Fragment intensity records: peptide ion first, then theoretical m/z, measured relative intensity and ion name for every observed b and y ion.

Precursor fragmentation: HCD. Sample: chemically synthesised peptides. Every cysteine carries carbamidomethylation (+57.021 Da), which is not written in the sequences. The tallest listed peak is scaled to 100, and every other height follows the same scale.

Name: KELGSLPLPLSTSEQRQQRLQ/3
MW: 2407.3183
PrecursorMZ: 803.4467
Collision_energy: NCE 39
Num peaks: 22
147.076 73 y1
258.145 41 b2
260.160 7 y2
371.229 17 b3
416.262 7 y3
478.773 13 y7^2+
515.282 7 b5
544.320 11 y4
586.810 6 y9^2+
628.366 11 b6
637.334 5 y10^2+
672.379 10 y5
680.850 4 y11^2+
785.918 50 y13^2+
842.460 13 y14^2+
890.987 100 y15^2+
947.529 15 y16^2+
956.538 7 y7
991.045 15 y17^2+
1019.556 33 y18^2+
1076.098 20 y19^2+
1140.619 15 y20^2+

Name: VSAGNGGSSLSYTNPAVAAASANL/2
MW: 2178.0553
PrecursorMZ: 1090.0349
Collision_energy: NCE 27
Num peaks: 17
246.145 77 y2
317.182 19 y3
404.214 31 y4
429.209 9 b5
475.251 26 y5
486.231 27 b6
546.288 31 y6
617.325 52 y7
830.400 39 b10
884.484 54 y10
917.432 22 b11
1080.496 21 b12
1181.543 19 b13
1295.586 100 b14
1463.676 28 b16
1562.745 31 b17
1633.782 13 b18

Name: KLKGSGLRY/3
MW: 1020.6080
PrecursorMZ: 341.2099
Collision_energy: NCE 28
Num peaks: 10
182.081 6 y1
242.186 12 b2
298.164 7 y5^2+
338.182 22 y2
390.722 35 y7^2+
447.264 43 y8^2+
451.266 15 y3
508.288 39 y4
595.320 14 y5
652.341 100 y6

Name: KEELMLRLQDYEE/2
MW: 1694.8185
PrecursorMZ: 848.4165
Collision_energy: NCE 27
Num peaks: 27
148.060 7 y1
258.145 10 b2
277.103 7 y2
387.187 9 b3
440.166 10 y3
450.752 2 b7^2+
500.271 9 b4
555.193 3 y4
571.324 15 b9^2+
628.837 55 b10^2+
631.312 8 b5
683.252 3 y5
710.369 34 b11^2+
744.396 9 b6
774.890 100 b12^2+
796.336 4 y6
900.497 13 b7
952.437 17 y7
1013.581 12 b8
1065.521 23 y8
1141.640 15 b9
1196.562 22 y9
1256.667 16 b10
1309.646 15 y10
1419.730 5 b11
1438.688 17 y11
1567.731 8 y12

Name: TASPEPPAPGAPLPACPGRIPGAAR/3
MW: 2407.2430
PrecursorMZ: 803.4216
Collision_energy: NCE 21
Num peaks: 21
173.092 5 b2
260.124 11 b3
357.177 3 b4
447.767 1 y9^2+
486.219 31 b5
583.272 4 b6
611.827 7 y12^2+
680.325 2 b7
716.896 15 y14^2+
751.362 22 b8
780.925 3 y16^2+
829.451 71 y17^2+
848.415 2 b9
864.970 6 y18^2+
912.957 2 b19^2+
913.496 34 y19^2+
962.023 100 y20^2+
976.473 3 b11
1026.544 6 y21^2+
1075.070 17 y22^2+
1118.586 3 y23^2+